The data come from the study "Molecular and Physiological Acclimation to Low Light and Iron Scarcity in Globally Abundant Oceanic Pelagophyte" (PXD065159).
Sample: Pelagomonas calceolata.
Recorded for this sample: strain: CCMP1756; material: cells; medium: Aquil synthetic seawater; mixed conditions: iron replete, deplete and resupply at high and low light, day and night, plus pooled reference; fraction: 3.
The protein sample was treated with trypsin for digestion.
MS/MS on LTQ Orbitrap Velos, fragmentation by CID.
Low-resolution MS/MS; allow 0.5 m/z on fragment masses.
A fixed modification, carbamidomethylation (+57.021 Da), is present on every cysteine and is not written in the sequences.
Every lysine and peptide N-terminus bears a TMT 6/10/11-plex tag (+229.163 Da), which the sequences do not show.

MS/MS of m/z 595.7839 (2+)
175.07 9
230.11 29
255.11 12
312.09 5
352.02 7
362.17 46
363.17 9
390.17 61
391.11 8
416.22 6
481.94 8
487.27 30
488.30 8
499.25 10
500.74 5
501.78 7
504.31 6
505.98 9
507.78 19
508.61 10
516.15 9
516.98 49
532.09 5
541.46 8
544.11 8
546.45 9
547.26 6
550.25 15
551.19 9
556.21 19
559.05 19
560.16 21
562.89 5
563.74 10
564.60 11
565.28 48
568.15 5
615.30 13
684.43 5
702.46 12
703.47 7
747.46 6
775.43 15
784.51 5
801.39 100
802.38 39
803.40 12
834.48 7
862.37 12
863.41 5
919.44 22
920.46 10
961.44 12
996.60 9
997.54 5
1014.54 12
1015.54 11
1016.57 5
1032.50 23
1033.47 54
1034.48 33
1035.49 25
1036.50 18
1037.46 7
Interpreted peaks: 175.07 [y1]; 255.11 [y2-NH3]; 312.09 [y3-NH3]; 362.17 [a1]; 390.17 [b1]; 391.11 [b1 iso1]; 416.22 [y4]; 487.27 [b2]; 488.30 [b2 iso1]; 615.30 [b3]; 747.46 [a4]; 775.43 [b4]; 784.51 [y7-NH3]; 801.39 [y7]; 802.38 [y7 iso1]; 834.48 [a5]; 862.37 [b5]; 863.41 [b5 iso1]; 919.44 [b6]; 920.46 [b6 iso1]
Proposed sequence: CPQCSGPR
P(correct): 0.99
PTMs: only the fixed ones
Formula: C44[13C]4H80N15[15N]O15S2
Explained intensity: 40%
Cleavages seen: 7 of 7
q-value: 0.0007
From protein: Rubredoxin-like domain-containing protein (PCAL00307_LOCUS21160, A0A7S4EDQ4)
Organism: Pelagomonas calceolata
Observed mass: 1189.553 Da